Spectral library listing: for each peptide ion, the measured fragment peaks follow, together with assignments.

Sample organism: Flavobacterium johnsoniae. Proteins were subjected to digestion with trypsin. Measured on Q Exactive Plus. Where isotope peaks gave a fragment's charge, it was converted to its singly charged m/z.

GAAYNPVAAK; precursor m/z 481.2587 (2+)
70.03,2.7
70.07,32.8 "imm. P"
72.04,4.5
72.08,49.0 "imm. V"
74.06,9.0
84.04,13.9
84.08,37.8 "imm. K-17"
86.10,41.2
87.06,4.9 "imm. N"
88.04,4.7
101.07,54.4 "a2"
102.06,3.2
110.07,9.5
117.07,9.8
118.22,2.8
120.08,22.4
123.81,2.9
129.07,64.6 "b2"
129.10,37.7 "y1-18"
130.09,17.1 "y1-17"
132.08,3.2
136.08,100.0 "imm. Y"
138.09,11.4
141.07,6.4
143.08,5.3 "AA internal"
143.12,4.0
147.11,41.6 "y1"
155.08,31.5
159.08,4.3
165.25,2.4
167.09,3.6
168.27,2.8
169.13,4.7 "PV-28 internal"
175.12,11.8
178.05,5.9
185.06,2.6
185.09,5.3
186.09,4.6
187.11,3.1
193.10,2.9
197.13,3.6 "PV internal"
200.10,31.4 "b3"
200.14,4.4 "y2-18"
204.13,3.5
207.11,24.0 "AY-28 internal"
210.03,8.4
212.10,3.1 "NP internal"
218.15,9.2 "y2"
235.11,14.8 "AY internal"
235.14,8.9
252.04,7.4
268.17,8.7 "PVA internal"
276.17,5.1
278.11,7.3 "YN internal"
282.14,3.2
289.19,12.4 "y3"
295.13,43.5
297.12,3.2
304.16,5.9
335.17,3.5
339.20,5.9 "PVAA internal"
346.66,3.1
355.66,5.1
359.16,5.1
361.18,7.8
363.20,3.3
365.18,3.1
382.21,3.7 "NPVA internal"
388.68,3.3
405.73,2.9
415.19,4.0
432.22,5.3
446.27,11.2
472.21,3.7
485.31,64.1 "y5"
489.24,30.1
500.28,8.8
531.28,5.2
545.27,3.9
569.29,4.4
583.25,3.3
599.35,54.2 "y6"
603.31,3.4
688.58,2.9
718.31,5.0
745.31,3.7
746.31,9.4
762.41,44.5 "y7"
773.38,3.7
833.45,26.6 "y8"
Chance of being right: 99%